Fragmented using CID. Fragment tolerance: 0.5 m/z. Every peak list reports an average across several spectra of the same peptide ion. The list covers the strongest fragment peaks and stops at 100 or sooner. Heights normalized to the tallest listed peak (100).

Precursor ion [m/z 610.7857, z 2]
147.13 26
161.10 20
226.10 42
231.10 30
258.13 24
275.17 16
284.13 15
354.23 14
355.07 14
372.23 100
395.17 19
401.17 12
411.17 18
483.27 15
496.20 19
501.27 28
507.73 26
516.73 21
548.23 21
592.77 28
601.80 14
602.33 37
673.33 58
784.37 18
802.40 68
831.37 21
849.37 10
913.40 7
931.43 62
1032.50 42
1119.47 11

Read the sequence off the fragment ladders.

Precursor m/z = 610.7857, charge = 2+, neutral mass = 1219.557 Da.

Take water plus a proton (19.018) as the start and read the y series from the C-terminus:
y1 147.13: +128.11 = K/Q
y2 275.17: +128.04 = K/Q
y3 372.23: +97.06 = P
y4 501.27: +129.04 = E
y5 602.33: +101.06 = T
y6 673.33: +71.00 = A
y7 802.40: +129.07 = E
y8 931.43: +129.03 = E
y9 1032.50: +101.07 = T
y10 1119.47: +86.97 = S
Interval from the last y ion to the full peptide (MH+): 101.09 = T

The b ions, taken from the N-terminus, build up from a proton (1.007):
b 548.23: +547.22 = unidentified residues
b 849.37: +301.14 = perhaps D + W (order unknown)
Remainder from the last b ion to MH+ minus water: 353.18 = unidentified residues

Match: TSTEEATEPQK, calculated mass 1219.557 Da. These steps cannot tell K from Q.

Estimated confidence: confident, 99%
Peaks accounted for: 147.13 y1; 161.10 a2; 258.13 y2-NH3; 275.17 y2; 354.23 y3-H2O; 372.23 y3; 401.17 b4-H2O; 483.27 y4-H2O; 501.27 y4; 507.73 y9-H2O²⁺; 516.73 y9²⁺; 548.23 b5; 601.80 prec-H2O²⁺; 602.33 y5; 673.33 y6; 784.37 y7-H2O; 802.40 y7; 831.37 b8-H2O; 849.37 b8; 913.40 y8-H2O; 931.43 y8; 1032.50 y9; 1119.47 y10